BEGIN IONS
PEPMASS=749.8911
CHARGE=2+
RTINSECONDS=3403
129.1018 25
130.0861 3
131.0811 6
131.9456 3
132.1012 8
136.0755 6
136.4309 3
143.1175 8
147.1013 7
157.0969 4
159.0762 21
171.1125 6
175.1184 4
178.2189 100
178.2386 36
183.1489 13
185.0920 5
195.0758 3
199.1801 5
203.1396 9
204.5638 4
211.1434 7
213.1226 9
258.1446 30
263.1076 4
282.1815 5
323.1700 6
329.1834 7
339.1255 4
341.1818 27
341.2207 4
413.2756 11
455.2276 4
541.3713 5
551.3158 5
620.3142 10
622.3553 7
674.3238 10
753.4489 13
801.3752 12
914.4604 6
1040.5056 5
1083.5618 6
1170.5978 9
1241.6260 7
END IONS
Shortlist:
1. SAVASSENPDKPIAL	0.99
Elemental formula: C64H107N17O24; Monoisotopic mass: 1497.7675 Da; Error: +0.1 ppm; Cleavages seen: 9 of 14; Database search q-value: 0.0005; Protein's organism: Arabidopsis thaliana; Observed mass: 1497.768 Da; Residues the ladder does not order: S1-A2, S6-N8, P9-D10, P12-I13
Fragment matches:
258.14 b3
341.18 internal-PDK
159.08 b2
753.45 y7
413.28 y4
1170.60 y11
203.14 y2
132.10 y1
1241.63 y12
622.36 internal-PDKPIA
329.18 b4
1083.56 y10
131.08 a2
551.32 internal-PDKPI
541.37 y5
282.18 internal-PIA
455.23 internal-NPDK

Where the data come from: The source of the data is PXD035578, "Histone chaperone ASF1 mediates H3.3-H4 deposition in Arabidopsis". Organism(s): Arabidopsis thaliana. Experimental condition: strain: Col-0; method: IP-MS, 140 min gradient, Orbitrap. The proteins had been digested by trypsin. Tandem mass spectra were obtained by HCD.